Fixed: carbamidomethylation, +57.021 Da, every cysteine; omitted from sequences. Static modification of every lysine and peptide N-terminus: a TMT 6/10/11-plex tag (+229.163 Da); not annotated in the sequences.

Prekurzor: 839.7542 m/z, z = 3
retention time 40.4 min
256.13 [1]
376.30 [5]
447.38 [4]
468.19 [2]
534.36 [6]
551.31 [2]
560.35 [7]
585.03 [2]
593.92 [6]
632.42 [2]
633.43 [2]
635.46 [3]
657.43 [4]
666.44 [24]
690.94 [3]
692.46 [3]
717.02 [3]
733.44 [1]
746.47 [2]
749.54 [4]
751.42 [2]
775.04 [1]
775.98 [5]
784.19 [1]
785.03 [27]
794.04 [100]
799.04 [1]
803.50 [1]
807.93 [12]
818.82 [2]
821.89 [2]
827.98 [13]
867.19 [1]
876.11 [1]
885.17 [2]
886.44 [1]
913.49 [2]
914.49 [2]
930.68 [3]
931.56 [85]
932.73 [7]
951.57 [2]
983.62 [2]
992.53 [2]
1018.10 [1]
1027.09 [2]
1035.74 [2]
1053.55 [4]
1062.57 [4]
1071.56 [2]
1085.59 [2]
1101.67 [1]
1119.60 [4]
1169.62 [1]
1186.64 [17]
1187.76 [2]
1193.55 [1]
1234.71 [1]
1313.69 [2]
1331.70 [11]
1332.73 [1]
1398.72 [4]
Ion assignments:
* 376.30 = y1 +K
* 447.38 = y2 +A
* 534.36 = y3 +S
* 635.46 = y4 +T
* 692.46 = y5 +G
* 749.54 = y6 +G
* 951.57 = y8 +DS
* 1119.60 = y10 +PA
* 560.35 = y10++
* 1331.70 = y12 +PD
* 666.44 = y12++
* 717.02 = y13++ +T
* 794.04 = y15++ +PG
* 931.56 = b7
* 1186.64 = b10 +PGT
* 1398.72 = b12 +PD
* 657.43 = y12-H2O++
* 785.03 = y15-H2O++
* 690.94 = b12-H2O++
* 983.62 = b19-H2O++
* 1027.09 = b20-H2O++
* 1062.57 = b21-H2O++
* 932.73 = b7 M+1
* 1187.76 = b10 M+1
* 1332.73 = y12 M+1
Peptide call: SLSDNGQPGTPDPADSGGTSAK
Confidence: 0.99
Modified residues: only the fixed ones; Formula: C98[13C]8H171N27[15N]2O41; Calculated mass: 2516.2396 Da; Precursor mass error: +0.5 ppm; Cleavages seen: 11 of 21; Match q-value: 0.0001; Protein match: Small subunit processome component 20 homolog (UTP20, O75691); Protein's organism: Homo sapiens

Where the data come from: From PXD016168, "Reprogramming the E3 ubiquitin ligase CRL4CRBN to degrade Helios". Species of origin: Homo sapiens. The digest was prepared with trypsin. Fragmentation by CID; spectra measured on Orbitrap Fusion Lumos. Fragment masses are of low resolution, good to about 0.5 m/z.